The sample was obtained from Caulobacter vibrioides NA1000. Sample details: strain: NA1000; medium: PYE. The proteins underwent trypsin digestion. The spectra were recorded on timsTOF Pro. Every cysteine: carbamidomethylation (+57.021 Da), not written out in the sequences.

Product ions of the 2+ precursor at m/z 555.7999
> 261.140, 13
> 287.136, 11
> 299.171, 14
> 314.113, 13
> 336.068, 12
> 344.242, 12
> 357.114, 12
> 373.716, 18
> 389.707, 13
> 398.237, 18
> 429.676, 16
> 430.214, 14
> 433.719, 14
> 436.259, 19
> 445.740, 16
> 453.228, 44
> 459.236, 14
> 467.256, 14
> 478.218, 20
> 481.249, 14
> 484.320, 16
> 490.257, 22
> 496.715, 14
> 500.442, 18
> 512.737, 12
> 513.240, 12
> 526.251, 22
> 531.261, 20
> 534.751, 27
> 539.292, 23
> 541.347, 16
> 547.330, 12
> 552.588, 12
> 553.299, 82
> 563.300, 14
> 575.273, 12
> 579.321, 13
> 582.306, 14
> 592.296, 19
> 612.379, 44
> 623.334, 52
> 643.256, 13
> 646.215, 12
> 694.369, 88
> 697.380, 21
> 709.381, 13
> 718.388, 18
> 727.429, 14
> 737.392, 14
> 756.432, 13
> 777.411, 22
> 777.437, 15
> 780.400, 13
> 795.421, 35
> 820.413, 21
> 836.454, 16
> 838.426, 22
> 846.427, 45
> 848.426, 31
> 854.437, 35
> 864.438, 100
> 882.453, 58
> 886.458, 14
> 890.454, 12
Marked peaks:
453.228  b4
481.249  b10-H2O++
490.257  b10++
623.334  b6
694.369  b7
777.411  b8-H2O
795.421  b8
864.438  b9-H2O
882.453  b9
Sequence: IAMHVAATSPL 99%
Elemental formula: C49H83N13O14S | Error: -4.6 ppm | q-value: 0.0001 | Protein: Elongation factor Ts (tsf, B8GWS2) | Peptide ends: one end was not made by the enzyme | Stretches of unproven order: I1-H4, V5-A6